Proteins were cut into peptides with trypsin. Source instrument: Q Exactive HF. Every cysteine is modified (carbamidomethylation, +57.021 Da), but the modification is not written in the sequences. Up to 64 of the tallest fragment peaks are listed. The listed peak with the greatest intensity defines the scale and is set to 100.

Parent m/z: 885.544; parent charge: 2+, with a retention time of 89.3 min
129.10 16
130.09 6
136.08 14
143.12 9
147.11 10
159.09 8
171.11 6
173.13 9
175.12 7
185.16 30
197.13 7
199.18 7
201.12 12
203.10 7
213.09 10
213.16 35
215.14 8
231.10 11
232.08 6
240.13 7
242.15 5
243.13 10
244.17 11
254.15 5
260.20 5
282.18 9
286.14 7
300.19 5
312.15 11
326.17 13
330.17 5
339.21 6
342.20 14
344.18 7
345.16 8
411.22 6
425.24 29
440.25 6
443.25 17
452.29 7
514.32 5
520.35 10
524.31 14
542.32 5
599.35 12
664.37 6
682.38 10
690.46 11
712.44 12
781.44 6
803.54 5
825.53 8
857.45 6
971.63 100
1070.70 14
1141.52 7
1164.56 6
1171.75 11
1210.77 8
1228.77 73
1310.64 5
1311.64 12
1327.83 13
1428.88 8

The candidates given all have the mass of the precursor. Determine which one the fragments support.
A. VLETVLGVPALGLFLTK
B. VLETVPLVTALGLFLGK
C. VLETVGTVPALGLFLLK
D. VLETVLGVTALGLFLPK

Choice C, VLETVGTVPALGLFLLK. Counting the matched b and y ions gives 8 for A, 8 for B, 15 for C and 9 for D.

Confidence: 0.99
Peaks accounted for: 971.63 -> y9, 1228.77 -> y12, 213.16 -> b2, 185.16 -> a2, 425.24 -> b4-H2O, 443.25 -> b4, 129.10 -> y1-H2O, 1070.70 -> y10, 342.20 -> b3, 524.31 -> b5-H2O, 1327.83 -> y13, 326.17 -> int. LET-H2O, 599.35 -> int. PALGLF, 201.12 -> int. TV, 690.46 -> y6, 1171.75 -> y11, 312.15 -> int. ETV-H2O, 231.10 -> int. ET, 147.11 -> y1, 213.09 -> int. ET-H2O, 520.35 -> y4, 682.38 -> b7-H2O, 243.13 -> int. LE, 282.18 -> int. PAL, 173.13 -> int. TV-CO, 143.12 -> int. LG-CO, 1428.88 -> y14, 215.14 -> int. LE-CO, 1210.77 -> y12-H2O, 344.18 -> int. LET, 197.13 -> int. VP, 452.29 -> int. PALGL, 203.10 -> int. ET-CO, 781.44 -> b8-H2O, 130.09 -> y1-NH3, 339.21 -> int. PALG, 171.11 -> int. LG, 242.15 -> int. ALG, 260.20 -> y2, 514.32 -> a5, 542.32 -> b5, 803.54 -> y7, 330.17 -> int. ETV